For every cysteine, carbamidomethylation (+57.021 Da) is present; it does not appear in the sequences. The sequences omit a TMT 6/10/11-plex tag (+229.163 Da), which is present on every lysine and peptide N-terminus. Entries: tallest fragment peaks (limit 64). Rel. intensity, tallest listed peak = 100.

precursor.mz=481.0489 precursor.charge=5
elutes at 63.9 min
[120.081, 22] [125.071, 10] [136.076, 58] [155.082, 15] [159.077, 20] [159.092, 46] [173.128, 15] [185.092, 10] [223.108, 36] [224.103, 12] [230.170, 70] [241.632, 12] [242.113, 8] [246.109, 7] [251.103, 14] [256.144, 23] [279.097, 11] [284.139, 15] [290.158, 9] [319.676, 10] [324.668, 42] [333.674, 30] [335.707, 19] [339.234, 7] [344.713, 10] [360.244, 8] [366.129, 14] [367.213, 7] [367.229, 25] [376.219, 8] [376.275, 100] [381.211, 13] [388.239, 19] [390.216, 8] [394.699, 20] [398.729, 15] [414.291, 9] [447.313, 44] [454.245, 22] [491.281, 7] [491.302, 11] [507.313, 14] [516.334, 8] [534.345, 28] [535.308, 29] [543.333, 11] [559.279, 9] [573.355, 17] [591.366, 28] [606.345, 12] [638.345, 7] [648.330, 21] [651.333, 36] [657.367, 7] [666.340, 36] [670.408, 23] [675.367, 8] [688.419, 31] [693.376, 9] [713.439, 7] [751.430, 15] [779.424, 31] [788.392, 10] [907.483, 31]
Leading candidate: HDPSLQPWSASYDPGSAK, 99%
Precursor error: -1.4 ppm; Intensity explained: 76%; Cleavages seen: 11 of 17; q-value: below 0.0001; Species: Mus musculus; Neutral mass: 2400.208 Da
Marked peaks:
| m/z | ion |
|---|---|
| 136.076 | immonium Y |
| 155.082 | internal PG |
| 159.077 | internal SA |
| 159.092 | immonium W |
| 185.092 | internal PS |
| 223.108 | internal SY-CO |
| 224.103 | internal PGS-H2O |
| 230.170 | cleaved tag |
| 241.632 | b2++ |
| 242.113 | internal PGS |
| 246.109 | internal SAS |
| 251.103 | internal SY |
| 256.144 | internal PW-CO |
| 279.097 | internal YD |
| 284.139 | internal PW |
| 290.158 | b3++ |
| 324.668 | b4-H2O++ |
| 333.674 | b4++ |
| 335.707 | y5-H2O++ |
| 339.234 | a1 |
| 344.713 | y5++ |
| 366.129 | internal SYD |
| 367.229 | b1 |
| 376.275 | y1 |
| 381.211 | b5-H2O++ |
| 390.216 | b5++ |
| 447.313 | y2 |
| 454.245 | b6++ |
| 516.334 | y3-H2O |
| 534.345 | y3 |
| 573.355 | y4-H2O |
| 591.366 | y4 |
| 638.345 | a4 |
| 648.330 | b4-H2O |
| 666.340 | b4 |
| 670.408 | y5-H2O |
| 688.419 | y5 |
| 751.430 | a5 |
| 779.424 | b5 |
| 907.483 | b6 |
Probably co-isolated: GTFASLSELHCDK [z=4] - b2 388.239, y2 491.302, b3 535.308, b4 606.345, y3 651.333, b5 693.376, y4 788.392

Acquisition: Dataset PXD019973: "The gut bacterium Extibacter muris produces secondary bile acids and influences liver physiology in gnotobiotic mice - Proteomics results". The sample was taken from Mus musculus. For digestion, trypsin was used. MS/MS acquired on Q Exactive HF.